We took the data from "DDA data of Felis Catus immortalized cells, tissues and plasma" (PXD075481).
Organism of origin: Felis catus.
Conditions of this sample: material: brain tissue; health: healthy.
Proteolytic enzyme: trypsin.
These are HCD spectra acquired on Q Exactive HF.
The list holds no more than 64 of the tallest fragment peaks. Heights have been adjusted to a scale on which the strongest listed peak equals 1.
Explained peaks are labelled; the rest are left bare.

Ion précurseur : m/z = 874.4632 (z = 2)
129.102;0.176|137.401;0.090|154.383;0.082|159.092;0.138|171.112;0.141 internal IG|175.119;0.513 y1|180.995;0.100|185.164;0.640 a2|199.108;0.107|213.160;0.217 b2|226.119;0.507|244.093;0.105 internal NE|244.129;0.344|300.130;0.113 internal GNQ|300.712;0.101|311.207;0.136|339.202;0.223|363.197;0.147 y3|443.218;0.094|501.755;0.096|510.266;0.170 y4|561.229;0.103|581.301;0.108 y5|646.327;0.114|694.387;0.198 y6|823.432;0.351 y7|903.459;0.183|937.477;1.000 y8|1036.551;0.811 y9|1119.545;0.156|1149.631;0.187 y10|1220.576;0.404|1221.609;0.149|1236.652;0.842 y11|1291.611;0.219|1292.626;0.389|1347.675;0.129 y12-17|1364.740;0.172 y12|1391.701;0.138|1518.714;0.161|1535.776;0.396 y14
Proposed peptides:
- VIGNQSLVNELAFTSR (confidence 99%)
Modified residues: none
Formula: C76H126N22O25
Monoisotopic mass: 1746.9264 Da
Error: -8.3 ppm
Share of listed intensity explained: 60%
Backbone bonds with an ion: 12 of 15
Protein's organism: Felis catus